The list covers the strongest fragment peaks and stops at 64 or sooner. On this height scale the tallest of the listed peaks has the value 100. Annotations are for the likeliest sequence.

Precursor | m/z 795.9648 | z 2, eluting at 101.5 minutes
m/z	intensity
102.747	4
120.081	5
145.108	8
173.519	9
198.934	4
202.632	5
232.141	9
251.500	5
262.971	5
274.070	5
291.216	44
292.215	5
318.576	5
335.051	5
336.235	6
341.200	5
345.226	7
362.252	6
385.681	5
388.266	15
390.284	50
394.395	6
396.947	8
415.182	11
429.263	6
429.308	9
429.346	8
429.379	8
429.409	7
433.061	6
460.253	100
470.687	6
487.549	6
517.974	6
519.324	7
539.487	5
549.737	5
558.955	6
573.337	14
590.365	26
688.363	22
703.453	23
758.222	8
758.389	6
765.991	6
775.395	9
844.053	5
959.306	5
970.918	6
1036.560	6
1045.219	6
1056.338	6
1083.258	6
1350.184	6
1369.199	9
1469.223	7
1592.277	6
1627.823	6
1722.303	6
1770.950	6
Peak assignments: y1 +K[iTRAQ4plex] = 291.216; y2 +V = 390.284; y3 +E = 519.324; y4 +A = 590.365; y5 +I = 703.453; b1 +[iTRAQ4plex]-S = 232.141; b2 +L = 345.226; b3 +D = 460.253; b4 +L = 573.337; b5 +D = 688.363; b6 +S = 775.395; whole tag = 145.108
Proposed peptides:
* [iTRAQ4plex]-SLDLDSIIAEVK[iTRAQ4plex] | secure
Modified residues: an iTRAQ 4-plex tag on the N-terminus and an iTRAQ 4-plex tag on K12 | Molecular formula: C65[13C]6H123N15[15N]2O23 | Theoretical neutral mass: 1589.9120 Da | Matched intensity: 51% | Bond coverage: 11 of 11 | Protein: Keratin, type II cytoskeletal 1 (KRT1, P04264) | Residues: 344-355 | Species: Homo sapiens

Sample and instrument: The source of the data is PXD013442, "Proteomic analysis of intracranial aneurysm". Species sampled: Homo sapiens. Conditions of this sample: material: brain vessel tissue; groups in itraq mix: control and three intracranial aneurysm subgroups (pooled). Digestion was done with trypsin. Precursors were fragmented using HCD; instrument: LTQ Orbitrap.